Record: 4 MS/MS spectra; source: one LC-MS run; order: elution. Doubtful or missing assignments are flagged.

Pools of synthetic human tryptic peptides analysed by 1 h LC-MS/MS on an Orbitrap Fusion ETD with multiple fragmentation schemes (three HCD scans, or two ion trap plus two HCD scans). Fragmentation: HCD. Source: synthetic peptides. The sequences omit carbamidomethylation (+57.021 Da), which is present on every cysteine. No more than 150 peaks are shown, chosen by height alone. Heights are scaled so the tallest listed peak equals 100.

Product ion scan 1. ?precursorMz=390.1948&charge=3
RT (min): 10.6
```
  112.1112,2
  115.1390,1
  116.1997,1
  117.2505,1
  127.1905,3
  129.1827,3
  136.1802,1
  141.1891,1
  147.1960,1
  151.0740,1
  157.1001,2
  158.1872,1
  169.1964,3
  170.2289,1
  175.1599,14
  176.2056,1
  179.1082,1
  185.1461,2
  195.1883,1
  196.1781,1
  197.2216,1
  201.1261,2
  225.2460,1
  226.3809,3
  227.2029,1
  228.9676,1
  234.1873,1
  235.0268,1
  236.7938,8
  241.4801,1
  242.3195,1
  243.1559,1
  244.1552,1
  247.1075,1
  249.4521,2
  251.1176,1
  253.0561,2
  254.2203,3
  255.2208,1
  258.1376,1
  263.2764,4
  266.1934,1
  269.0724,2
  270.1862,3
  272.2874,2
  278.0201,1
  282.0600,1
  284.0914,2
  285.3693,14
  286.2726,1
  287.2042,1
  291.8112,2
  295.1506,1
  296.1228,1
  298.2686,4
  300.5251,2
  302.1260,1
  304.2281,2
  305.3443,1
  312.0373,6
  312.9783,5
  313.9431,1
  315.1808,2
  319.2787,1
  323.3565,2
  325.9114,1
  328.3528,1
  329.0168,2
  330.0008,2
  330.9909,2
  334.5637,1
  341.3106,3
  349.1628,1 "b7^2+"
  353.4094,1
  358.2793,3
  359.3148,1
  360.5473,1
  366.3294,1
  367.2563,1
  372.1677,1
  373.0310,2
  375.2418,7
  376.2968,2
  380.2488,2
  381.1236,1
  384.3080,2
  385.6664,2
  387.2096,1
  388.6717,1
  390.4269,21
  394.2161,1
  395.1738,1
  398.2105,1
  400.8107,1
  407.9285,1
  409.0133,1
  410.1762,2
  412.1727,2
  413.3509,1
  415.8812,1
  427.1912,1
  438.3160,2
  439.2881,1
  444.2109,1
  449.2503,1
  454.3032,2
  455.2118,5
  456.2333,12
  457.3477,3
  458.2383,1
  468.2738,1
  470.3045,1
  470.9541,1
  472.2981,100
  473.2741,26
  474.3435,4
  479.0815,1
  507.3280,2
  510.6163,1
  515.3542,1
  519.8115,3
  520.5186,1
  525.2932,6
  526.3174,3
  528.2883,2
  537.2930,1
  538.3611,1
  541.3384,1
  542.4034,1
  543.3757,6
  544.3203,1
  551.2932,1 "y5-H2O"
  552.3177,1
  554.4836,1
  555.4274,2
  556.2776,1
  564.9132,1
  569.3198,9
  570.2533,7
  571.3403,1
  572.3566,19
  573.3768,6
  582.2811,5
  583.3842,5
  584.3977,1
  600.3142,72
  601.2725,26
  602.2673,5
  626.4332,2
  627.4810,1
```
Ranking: {"RPSDSGPPAER": "60%"}

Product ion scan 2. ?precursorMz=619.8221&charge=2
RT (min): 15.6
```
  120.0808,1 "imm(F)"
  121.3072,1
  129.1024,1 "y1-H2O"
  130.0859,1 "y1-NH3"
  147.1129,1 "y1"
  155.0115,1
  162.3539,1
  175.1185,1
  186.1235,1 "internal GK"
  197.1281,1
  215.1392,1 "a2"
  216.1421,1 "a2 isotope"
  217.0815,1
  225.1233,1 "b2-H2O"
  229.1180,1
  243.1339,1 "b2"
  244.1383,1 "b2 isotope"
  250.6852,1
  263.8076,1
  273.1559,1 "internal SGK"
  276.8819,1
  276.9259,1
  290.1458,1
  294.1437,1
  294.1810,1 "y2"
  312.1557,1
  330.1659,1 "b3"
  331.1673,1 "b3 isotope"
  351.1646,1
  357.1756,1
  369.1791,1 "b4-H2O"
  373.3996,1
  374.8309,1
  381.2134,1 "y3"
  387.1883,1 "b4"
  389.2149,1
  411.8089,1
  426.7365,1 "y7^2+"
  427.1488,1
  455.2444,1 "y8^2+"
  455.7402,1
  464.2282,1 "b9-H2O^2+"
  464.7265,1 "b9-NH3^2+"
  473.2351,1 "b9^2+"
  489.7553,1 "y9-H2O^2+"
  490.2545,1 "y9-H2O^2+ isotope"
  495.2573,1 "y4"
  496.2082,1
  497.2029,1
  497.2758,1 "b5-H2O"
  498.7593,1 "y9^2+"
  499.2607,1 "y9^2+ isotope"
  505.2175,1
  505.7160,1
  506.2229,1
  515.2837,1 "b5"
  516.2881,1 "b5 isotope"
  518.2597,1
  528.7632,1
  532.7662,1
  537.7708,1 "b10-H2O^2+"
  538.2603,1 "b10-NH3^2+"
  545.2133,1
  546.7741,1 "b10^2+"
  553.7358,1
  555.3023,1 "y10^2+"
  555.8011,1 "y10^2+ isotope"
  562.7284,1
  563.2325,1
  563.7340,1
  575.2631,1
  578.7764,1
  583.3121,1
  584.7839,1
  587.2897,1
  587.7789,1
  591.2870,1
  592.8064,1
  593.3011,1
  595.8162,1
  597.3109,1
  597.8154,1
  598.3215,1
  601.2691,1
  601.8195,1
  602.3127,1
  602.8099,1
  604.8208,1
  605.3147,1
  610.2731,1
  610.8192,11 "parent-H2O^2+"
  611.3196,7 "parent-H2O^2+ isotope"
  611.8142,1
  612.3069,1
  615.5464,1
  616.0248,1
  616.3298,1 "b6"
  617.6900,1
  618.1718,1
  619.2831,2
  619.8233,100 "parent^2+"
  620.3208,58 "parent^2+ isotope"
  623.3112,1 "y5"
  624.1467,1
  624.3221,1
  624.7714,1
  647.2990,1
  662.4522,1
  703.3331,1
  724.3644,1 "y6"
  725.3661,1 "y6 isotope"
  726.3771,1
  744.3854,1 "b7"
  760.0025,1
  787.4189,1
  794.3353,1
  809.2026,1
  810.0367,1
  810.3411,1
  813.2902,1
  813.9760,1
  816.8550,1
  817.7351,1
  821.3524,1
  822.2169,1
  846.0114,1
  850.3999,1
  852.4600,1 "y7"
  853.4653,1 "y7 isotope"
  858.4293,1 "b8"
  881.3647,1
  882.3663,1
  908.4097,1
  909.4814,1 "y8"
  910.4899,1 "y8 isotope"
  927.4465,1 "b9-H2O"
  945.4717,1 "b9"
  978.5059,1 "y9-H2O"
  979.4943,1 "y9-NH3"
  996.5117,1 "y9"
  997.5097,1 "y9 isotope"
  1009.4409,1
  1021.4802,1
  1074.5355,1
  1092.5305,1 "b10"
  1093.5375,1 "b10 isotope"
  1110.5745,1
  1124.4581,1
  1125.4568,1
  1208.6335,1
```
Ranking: {"ELSGKTQNSFK": "99%"}
Mass error: -0.5 ppm

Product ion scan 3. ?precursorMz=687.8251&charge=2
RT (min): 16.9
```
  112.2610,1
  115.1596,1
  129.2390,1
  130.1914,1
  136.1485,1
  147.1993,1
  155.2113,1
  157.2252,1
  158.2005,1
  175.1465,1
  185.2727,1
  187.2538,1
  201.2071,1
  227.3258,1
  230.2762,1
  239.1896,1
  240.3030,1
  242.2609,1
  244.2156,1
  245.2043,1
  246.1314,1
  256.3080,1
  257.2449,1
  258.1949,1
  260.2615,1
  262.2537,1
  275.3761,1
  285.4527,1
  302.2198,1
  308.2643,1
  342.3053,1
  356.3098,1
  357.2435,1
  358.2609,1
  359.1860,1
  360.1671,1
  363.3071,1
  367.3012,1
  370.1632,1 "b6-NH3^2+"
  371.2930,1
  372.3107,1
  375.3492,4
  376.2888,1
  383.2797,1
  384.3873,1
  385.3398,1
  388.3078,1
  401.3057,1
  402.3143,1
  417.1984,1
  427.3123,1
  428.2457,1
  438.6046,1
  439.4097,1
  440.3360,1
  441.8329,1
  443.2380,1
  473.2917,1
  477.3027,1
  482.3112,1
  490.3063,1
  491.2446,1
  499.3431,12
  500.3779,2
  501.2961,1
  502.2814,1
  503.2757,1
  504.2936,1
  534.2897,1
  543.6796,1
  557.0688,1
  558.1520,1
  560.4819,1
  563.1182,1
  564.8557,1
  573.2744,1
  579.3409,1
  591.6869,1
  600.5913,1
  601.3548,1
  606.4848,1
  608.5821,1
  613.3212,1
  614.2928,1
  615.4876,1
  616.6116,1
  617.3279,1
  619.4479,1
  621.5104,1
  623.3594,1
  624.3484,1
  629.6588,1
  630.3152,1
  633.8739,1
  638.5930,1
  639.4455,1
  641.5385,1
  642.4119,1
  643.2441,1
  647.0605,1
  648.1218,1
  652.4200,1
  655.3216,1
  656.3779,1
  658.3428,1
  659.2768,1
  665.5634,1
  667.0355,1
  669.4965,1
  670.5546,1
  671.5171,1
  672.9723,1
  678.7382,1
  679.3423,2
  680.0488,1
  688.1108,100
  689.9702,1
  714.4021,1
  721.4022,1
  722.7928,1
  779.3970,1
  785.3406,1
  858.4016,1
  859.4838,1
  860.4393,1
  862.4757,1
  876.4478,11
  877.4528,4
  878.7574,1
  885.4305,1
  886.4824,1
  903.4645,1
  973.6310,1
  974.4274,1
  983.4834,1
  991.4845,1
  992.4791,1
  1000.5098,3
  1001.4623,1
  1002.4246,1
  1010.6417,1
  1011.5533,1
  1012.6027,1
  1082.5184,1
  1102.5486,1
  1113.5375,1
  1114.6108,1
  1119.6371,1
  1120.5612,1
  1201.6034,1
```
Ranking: {"VRQDPCEDISR": "60%"}

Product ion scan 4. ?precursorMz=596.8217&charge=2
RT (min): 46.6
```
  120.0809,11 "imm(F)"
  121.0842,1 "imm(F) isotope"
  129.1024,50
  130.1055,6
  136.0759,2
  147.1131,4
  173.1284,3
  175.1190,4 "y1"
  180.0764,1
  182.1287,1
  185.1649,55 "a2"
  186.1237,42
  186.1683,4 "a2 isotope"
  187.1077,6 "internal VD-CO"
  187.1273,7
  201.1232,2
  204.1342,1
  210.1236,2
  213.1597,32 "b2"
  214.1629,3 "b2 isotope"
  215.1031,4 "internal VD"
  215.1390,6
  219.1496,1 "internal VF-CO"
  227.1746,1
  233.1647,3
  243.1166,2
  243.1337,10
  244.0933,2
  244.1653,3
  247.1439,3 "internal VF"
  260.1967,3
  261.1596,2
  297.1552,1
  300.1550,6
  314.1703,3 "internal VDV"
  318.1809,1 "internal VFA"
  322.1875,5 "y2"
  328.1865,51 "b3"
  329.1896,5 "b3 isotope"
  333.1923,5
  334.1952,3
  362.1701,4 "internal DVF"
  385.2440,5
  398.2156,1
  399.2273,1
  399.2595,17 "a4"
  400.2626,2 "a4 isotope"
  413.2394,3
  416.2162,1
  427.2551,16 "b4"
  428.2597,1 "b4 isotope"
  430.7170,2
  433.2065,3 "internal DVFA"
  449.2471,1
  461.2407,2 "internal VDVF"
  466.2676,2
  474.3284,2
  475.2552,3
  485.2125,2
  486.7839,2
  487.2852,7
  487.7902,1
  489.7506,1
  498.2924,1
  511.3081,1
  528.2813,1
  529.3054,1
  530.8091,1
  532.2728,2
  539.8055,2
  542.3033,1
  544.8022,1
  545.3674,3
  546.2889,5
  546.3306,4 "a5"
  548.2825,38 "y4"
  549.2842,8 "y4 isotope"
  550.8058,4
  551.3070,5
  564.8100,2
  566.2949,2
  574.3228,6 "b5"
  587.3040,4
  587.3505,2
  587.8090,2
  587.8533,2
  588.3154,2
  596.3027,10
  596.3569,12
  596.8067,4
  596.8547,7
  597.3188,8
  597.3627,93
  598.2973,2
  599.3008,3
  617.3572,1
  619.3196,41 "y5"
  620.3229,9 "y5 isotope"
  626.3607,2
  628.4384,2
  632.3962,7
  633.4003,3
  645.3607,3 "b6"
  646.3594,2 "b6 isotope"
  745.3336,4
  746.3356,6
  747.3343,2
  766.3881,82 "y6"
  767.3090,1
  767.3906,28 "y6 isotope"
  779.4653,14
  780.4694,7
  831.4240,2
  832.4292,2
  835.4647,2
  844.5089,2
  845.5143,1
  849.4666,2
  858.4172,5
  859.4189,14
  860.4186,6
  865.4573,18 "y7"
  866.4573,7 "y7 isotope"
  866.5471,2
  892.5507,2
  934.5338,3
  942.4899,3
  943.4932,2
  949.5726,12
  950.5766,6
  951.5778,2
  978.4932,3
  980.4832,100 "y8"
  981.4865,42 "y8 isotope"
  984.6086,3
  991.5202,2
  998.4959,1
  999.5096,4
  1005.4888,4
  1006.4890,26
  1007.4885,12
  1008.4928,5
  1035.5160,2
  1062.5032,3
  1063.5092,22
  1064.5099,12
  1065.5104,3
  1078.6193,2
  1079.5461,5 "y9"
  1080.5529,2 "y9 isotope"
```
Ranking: {"LVDVFAPEFR": "99%"}
Mass error: +0.0 ppm